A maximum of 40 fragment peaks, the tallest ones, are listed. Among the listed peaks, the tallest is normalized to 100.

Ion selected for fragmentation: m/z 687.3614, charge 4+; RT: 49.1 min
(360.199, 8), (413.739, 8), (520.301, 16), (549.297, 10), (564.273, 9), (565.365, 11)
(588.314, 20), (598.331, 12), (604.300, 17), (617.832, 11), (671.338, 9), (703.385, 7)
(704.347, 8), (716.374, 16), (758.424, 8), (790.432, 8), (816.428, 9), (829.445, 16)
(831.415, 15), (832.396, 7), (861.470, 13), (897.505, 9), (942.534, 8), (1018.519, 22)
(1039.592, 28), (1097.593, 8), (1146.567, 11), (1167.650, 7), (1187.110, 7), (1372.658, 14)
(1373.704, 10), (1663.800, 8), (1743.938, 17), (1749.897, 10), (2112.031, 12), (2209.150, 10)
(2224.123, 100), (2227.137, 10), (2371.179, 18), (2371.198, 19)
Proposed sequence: LVYFPNENHWVLHPQNGLVWQR
Estimated confidence: fairly high
PTMs: none
Precursor error: +8.6 ppm
Share of listed intensity explained: 35%
Bond coverage: 6 of 21
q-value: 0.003
Observed mass: 2745.416 Da
Ion assignments: 2224.123: y18, 588.314: y4, 2371.179: y19, 716.374: b6-H2O, 617.832: y10(2+), 1373.704: parent(2+), 549.297: y9(2+), 1097.593: y9, 758.424: y6

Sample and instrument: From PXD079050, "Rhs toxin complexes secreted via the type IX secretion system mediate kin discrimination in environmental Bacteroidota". The analysed material came from Chryseobacterium nematophagum. Sample details: material: culture supernatant (secreted proteins); genotype: wild type; time: overnight culture; extract: TCA precipitation. Cleavage enzyme: trypsin. Acquisition instrument: timsTOF HT.